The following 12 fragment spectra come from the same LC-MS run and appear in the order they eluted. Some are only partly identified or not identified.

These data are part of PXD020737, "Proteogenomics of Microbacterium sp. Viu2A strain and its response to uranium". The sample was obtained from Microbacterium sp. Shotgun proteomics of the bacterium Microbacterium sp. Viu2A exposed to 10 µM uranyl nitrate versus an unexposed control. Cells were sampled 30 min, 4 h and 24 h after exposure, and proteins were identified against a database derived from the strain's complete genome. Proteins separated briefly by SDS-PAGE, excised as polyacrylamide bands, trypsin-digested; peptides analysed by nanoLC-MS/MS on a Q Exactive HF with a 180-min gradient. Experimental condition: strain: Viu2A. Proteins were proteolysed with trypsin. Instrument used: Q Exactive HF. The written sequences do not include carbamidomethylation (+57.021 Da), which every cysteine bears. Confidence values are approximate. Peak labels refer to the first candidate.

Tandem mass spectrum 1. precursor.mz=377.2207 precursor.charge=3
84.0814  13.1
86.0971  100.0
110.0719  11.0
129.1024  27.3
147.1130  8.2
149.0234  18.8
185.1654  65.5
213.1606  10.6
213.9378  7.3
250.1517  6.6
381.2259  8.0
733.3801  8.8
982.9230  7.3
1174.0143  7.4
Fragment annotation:
m/z 147.1130: y1 +K
m/z 381.2259: y3 +PH
m/z 733.3801: y6 +THN
m/z 213.1606: b2 +IV
m/z 129.1024: y1-H2O
m/z 185.1654: a2
m/z 84.0814: immonium K-NH3
m/z 86.0971: immonium L/I
m/z 110.0719: immonium H
Possible peptides:
  IVLATHNPHK (prob. 90%)
PTMs: none

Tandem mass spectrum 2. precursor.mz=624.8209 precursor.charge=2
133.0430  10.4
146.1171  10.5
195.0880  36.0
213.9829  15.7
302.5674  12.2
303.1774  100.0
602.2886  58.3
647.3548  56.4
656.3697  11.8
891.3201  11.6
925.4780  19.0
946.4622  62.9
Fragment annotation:
m/z 303.1774: y2 +QR
m/z 602.2886: y5 +PSD
m/z 647.3548: b5
m/z 946.4622: b8 +PSD
Possible peptides:
  IYRVDPSDQR (prob. 60%)

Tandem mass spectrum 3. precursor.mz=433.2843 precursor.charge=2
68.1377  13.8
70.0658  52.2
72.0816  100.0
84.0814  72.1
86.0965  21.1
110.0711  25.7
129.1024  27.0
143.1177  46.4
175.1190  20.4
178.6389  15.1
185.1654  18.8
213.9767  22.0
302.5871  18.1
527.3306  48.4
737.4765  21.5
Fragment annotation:
m/z 175.1190: y1 +R
m/z 527.3306: y5
m/z 737.4765: y7 +PL
m/z 70.0658: immonium P
m/z 72.0816: immonium V
m/z 84.0814: immonium K-NH3
m/z 86.0965: immonium L/I
Possible peptides:
  KPLPVVGR (prob. 90%)
PTMs: none

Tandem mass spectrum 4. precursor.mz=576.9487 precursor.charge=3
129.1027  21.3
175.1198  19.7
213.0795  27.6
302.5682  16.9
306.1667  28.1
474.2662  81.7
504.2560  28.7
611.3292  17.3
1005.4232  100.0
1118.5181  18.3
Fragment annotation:
m/z 175.1198: y1 +R
m/z 474.2662: y4 +AVE
m/z 611.3292: y5 +H
m/z 306.1667: y5++
m/z 504.2560: b4
m/z 1005.4232: b9
m/z 1118.5181: b10 +I
Possible peptides:
  RSPYPSSDDIHAVER (prob. 90%)
PTMs: none

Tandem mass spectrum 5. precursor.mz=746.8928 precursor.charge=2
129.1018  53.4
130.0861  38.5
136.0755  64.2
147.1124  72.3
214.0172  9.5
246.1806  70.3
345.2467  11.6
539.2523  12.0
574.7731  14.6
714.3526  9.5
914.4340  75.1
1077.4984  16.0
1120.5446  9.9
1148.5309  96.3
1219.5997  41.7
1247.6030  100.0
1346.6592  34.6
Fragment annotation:
m/z 147.1124: y1 +K
m/z 246.1806: y2 +V
m/z 345.2467: y3 +V
m/z 714.3526: b6
m/z 914.4340: b8 +AE
m/z 1077.4984: b9 +Y
m/z 539.2523: b9++
m/z 1148.5309: b10 +A
m/z 574.7731: b10++
m/z 1247.6030: b11 +V
m/z 1346.6592: b12 +V
m/z 129.1018: y1-H2O
m/z 130.0861: y1-NH3
m/z 1120.5446: a10
m/z 1219.5997: a11
m/z 136.0755: immonium Y
Possible peptides:
  NSIRQDAEYAVVK (prob. 99%)
PTMs: none

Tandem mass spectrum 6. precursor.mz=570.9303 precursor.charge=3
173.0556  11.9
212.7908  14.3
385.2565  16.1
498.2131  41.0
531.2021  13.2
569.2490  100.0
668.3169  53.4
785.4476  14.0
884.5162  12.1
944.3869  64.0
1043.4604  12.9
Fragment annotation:
m/z 498.2131: y3 +YCR
m/z 569.2490: y4 +A
m/z 668.3169: y5 +V
m/z 173.0556: b2 +DG
m/z 944.3869: b10
m/z 1043.4604: b11 +V
Possible peptides:
  DGAGLKDGDDVVAYCR (prob. 90%)
PTMs: only the fixed ones

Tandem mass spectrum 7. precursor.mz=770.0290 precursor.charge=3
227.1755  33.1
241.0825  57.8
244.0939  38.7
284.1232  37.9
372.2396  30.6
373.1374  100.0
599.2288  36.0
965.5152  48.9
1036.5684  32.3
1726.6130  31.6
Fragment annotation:
m/z 965.5152: y9
m/z 1036.5684: y10 +A
m/z 373.1374: b3 +[Acetyl]-SEN
m/z 241.0825: b2-H2O
m/z 244.0939: int. EN
m/z 284.1232: int. PAD
m/z 599.2288: int. PADDEA
Possible peptides:
  [Acetyl]-SENLSTAPADDEAPSAHAIQNK (prob. 60%)

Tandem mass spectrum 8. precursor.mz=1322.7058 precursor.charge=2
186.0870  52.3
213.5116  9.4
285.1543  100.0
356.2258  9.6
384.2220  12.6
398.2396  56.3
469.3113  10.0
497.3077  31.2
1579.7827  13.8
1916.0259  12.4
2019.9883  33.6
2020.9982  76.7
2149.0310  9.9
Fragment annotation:
m/z 2019.9883: y19
m/z 186.0870: b2 +GQ
m/z 285.1543: b3 +V
m/z 398.2396: b4 +I
m/z 497.3077: b5 +V
m/z 469.3113: a5
m/z 2020.9982: y19 isotope
Possible peptides:
  GQVIVKPGSVTPHTDFEGTAYILSK (prob. 60%)

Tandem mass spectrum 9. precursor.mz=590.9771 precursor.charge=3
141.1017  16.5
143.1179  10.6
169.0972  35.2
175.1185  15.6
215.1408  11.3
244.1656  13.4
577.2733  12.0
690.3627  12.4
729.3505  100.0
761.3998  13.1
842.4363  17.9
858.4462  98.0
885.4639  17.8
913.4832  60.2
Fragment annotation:
m/z 175.1185: y1 +R
m/z 577.2733: y5
m/z 690.3627: y6 +L
m/z 761.3998: y7 +A
m/z 858.4462: y8 +P
m/z 729.3505: b7
m/z 842.4363: b8 +L
m/z 913.4832: b9 +A
m/z 141.1017: int. AP-CO
m/z 169.0972: int. AP
Possible peptides:
  RVETAGDLAPALAEAMR (prob. 90%)
PTMs: none

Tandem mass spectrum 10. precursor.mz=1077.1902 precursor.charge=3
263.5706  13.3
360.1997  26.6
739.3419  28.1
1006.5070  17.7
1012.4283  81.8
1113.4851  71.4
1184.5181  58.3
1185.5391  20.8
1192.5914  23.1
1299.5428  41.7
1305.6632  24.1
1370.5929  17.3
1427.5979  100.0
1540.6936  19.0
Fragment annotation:
m/z 360.1997: y3 +ANR
m/z 739.3419: y6 +SYE
m/z 1012.4283: y9 +GTD
m/z 1113.4851: y10 +T
m/z 1184.5181: y11 +A
m/z 1299.5428: y12 +D
m/z 1370.5929: y13 +A
m/z 1427.5979: y14 +G
m/z 1540.6936: y15 +I
m/z 1006.5070: b11
m/z 1192.5914: b12 +W
m/z 1305.6632: b13 +I
Possible peptides:
  GALQGQGAHSVWIGDVLIGADATGTDSYEANR (prob. 90%)
PTMs: none

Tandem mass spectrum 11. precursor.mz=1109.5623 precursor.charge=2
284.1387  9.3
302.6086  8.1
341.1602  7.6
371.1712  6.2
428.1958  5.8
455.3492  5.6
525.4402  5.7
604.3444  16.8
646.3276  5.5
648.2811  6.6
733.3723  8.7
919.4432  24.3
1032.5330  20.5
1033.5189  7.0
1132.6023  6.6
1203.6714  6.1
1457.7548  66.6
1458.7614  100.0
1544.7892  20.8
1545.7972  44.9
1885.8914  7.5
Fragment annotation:
m/z 604.3444: y6
m/z 733.3723: y7 +E
m/z 919.4432: y9 +GE
m/z 1032.5330: y10 +L
m/z 1457.7548: y15
m/z 1544.7892: y16 +S
m/z 284.1387: int. PW
m/z 341.1602: int. GPW
m/z 371.1712: int. PWS
m/z 1458.7614: y15 isotope
Possible peptides:
  GYIGPWSPTGAVLGEESATGIR (prob. 90%)
PTMs: none

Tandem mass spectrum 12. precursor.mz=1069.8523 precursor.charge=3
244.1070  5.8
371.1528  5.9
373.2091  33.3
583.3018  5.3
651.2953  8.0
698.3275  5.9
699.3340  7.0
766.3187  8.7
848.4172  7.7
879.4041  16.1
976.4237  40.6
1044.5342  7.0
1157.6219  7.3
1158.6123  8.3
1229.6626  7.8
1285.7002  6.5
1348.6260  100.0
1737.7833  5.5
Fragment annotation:
m/z 373.2091: y3 +PEK
m/z 651.2953: y5 +YD
m/z 766.3187: y6 +D
m/z 879.4041: y7 +L
m/z 1348.6260: y12
m/z 848.4172: b8
m/z 1044.5342: b10 +PV
m/z 1157.6219: b11 +I
m/z 1285.7002: b13 +AG
m/z 244.1070: int. GW
m/z 371.1528: int. PGSE
Possible peptides:
  TPAKDFTSPVIAGWSDSVPGSEVLDYDPEK (prob. 90%)
PTMs: none